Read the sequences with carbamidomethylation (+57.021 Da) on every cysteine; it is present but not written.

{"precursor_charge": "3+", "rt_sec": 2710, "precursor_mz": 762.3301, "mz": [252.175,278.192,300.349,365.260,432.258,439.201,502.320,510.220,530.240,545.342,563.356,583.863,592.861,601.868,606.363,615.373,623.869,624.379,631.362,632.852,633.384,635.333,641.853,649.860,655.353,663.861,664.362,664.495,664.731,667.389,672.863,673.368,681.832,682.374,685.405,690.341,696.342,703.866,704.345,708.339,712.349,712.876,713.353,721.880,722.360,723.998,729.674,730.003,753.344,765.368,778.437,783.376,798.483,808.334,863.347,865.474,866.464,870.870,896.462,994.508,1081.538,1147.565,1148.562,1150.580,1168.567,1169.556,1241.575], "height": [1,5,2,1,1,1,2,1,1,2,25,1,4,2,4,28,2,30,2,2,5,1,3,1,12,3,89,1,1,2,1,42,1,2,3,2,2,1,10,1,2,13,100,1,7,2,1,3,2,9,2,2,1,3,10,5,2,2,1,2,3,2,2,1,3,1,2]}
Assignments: y2 252.175; y3 365.260; y4 502.320; b9-H3PO4++ 510.220; y5 631.362; y12-NH3++ 681.832; y12++ 690.341; p-H3PO4+++ 729.674; p-H3PO4+++ M+1 730.003; y6 778.437; b7-H3PO4 808.334; y7 865.474; y8 994.508; y9 1081.538; y10 1168.567
First choice: R(+6)DQM(ox)EGS(ph)PNSSESFEHIAR(+6) [very likely]
Chemical formula: C76[13C]12H138N29O38PS; Calculated mass: 2283.9618 Da; Matched intensity: 7%; Bonds covered: 10 of 18; Protein match: Protein PRRC2C (PRRC2C, Q9Y520); Residues: 773-791; Neutral mass: 2283.968 Da; Residues the ladder does not order: R1-S7, P8-N9, A18-R19

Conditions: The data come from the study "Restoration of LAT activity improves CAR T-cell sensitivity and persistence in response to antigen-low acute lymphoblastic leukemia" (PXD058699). Source species: Homo sapiens. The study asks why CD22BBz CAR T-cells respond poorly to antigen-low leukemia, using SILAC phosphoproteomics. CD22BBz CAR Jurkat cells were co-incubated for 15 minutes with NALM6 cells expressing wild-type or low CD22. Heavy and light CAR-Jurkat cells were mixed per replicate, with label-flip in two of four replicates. Recorded for this sample: strain: Jurkat (CD22BBz CAR clone) co-incubated with NALM6; material: cells; time: 15 min co-incubation; extract: phosphopeptides (TiO2 and Fe-NTA enrichment); fraction: high pH fraction 11. Proteins were proteolysed with trypsin. The measurements used Q Exactive HF-X as the mass spectrometer and HCD for fragmentation.